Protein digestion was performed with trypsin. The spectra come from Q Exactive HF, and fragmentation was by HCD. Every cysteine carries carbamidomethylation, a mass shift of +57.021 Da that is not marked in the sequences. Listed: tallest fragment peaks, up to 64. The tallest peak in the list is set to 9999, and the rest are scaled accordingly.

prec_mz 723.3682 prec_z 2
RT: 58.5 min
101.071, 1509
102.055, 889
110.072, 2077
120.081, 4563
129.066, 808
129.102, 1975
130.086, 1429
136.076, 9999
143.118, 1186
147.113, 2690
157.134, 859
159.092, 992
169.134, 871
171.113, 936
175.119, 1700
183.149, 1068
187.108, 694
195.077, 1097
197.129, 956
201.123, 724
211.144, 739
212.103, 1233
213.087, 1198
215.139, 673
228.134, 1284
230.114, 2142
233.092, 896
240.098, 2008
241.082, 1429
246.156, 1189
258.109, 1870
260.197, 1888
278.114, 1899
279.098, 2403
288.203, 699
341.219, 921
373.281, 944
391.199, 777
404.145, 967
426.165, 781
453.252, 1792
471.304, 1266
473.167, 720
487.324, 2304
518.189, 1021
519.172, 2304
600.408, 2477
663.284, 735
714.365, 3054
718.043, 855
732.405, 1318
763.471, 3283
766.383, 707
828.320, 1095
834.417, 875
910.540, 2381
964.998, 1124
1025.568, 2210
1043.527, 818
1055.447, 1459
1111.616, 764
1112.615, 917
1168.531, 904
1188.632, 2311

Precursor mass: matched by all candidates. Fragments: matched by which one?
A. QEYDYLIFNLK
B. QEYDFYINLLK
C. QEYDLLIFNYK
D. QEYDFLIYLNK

Option B. Matched b and y ions: 6 for A, 10 for B, 5 for C and 6 for D.

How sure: very strong, 99%
Ion assignments: a1 101.07, Imm-E 102.06, Imm-F 120.08, y1-H2O 129.10, y1-NH3 130.09, Imm-Y 136.08, y1 147.11, int(IN) 228.13, a2 230.11, b2-H2O 240.10, b2-NH3 241.08, b2 258.11, y2 260.20, int(YD) 279.10, int(INL) 341.22, y3 373.28, int(YIN) 391.20, b3-NH3 404.15, int(YDF) 426.17, y4 487.32, b4-H2O 518.19, b4-NH3 519.17, y5 600.41, precursor-H2O++ 714.37, y6 763.47, b6-H2O 828.32, y7 910.54, y8 1025.57, b8-H2O 1055.45, b9-H2O 1168.53, y9 1188.63